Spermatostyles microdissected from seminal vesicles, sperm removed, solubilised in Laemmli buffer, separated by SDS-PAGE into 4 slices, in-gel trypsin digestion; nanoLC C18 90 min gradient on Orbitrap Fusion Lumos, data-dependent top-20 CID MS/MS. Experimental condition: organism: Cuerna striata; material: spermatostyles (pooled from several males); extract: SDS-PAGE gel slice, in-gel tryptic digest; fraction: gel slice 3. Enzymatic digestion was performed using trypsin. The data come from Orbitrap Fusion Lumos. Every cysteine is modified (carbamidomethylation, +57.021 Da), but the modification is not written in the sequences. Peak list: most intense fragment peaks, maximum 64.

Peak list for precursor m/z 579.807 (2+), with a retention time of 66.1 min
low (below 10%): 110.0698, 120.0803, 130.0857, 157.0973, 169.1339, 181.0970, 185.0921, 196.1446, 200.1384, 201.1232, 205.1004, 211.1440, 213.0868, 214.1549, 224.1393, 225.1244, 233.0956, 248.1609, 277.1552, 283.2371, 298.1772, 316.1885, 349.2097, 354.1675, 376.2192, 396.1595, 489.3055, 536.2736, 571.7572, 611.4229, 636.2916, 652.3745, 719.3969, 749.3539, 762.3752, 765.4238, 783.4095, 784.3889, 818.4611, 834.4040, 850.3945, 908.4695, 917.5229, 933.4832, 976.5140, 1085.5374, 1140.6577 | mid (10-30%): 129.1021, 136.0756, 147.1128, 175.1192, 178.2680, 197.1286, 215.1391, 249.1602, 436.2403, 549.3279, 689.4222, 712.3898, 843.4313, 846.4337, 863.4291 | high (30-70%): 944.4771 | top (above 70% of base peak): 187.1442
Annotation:
- 147.1128: y1 +K
- 248.1609: y2 +T
- 349.2097: y3 +T
- 436.2403: y4 +S
- 549.3279: y5 +L
- 712.3898: y6 +Y
- 843.4313: y7 +M
- 944.4771: y8 +T
- 215.1391: b2 +TI
- 316.1885: b3 +T
- 129.1021: y1-H2O
- 130.0857: y1-NH3
- 197.1286: b2-H2O
- 298.1772: b3-H2O
- 187.1442: a2
- 201.1232: int LS
- 205.1004: int TM-CO
- 233.0956: int TM
- 249.1602: int YL-CO
- 277.1552: int YL
- 396.1595: int TMY
- 136.0756: Imm-Y
Possible sequences:
1) TITMYLSTTK (confident)
Formula: C51H87N11O17S | Theoretical neutral mass: 1157.6002 Da | Matched intensity: 59% | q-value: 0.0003 | From protein: Armadillo repeat-containing protein 6 (g.28101, A0A1B6GV47) | Residues: 149-158